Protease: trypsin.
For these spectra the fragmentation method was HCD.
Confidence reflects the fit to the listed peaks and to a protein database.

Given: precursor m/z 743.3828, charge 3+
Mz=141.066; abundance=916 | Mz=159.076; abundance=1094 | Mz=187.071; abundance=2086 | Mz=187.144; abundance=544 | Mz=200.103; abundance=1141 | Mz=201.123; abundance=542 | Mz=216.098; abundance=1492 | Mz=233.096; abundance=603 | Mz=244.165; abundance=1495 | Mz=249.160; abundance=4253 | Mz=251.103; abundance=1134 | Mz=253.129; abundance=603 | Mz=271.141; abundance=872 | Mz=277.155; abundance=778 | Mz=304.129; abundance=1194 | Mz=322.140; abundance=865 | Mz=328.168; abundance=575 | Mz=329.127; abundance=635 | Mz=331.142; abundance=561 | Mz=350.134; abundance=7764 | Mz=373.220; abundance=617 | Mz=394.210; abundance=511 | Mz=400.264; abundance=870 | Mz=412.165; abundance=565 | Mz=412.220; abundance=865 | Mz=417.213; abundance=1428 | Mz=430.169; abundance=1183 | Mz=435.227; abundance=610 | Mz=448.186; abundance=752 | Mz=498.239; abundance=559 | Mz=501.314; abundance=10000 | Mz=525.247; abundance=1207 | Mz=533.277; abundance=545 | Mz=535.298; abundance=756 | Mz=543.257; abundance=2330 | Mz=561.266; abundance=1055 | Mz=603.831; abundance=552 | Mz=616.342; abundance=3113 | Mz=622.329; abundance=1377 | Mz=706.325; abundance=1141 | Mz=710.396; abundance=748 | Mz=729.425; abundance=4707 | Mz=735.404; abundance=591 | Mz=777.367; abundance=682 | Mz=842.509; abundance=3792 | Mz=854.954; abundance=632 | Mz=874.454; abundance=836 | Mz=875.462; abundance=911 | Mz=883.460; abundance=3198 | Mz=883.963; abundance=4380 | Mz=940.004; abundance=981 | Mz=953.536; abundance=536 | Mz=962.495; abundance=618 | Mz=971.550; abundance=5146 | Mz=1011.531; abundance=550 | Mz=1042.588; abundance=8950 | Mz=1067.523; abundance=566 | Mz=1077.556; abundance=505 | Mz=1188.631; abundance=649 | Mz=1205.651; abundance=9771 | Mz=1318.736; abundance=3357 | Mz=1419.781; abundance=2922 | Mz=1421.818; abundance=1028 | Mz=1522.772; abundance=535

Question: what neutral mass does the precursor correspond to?
2227.127 Da, where the mass equals 3 times (m/z − 1.00728).

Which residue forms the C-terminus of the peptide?
The residue is lysine (K).

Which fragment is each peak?
y2 +PK 244.17
y3 +R 400.26
y4 +T 501.31
y5 +D 616.34
y6 +L 729.43
y7 +I 842.51
y8 +E 971.55
y9 +A 1042.59
y10 +Y 1205.65
y11 +L 1318.74
y12 +T 1419.78
y12++ 710.40
y15++ +GTM 854.95
y16++ +G 883.46
y17++ +I 940.00
b2 +AD 187.07
b3 +Y 350.13
y8-H2O 953.54
y10-NH3 1188.63
y16-H2O++ 874.45
a2 159.08
a3 322.14
GGT internal 216.10
TM internal 233.10
YI-CO internal 249.16
YI internal 277.16
y16++ M+1 883.96

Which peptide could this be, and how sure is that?
ADYIGGTMTLYAEILDTRPK - confident

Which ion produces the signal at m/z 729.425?
It is y6 at m/z 729.425: the last 6 residues (LDTRPK), charge 1+.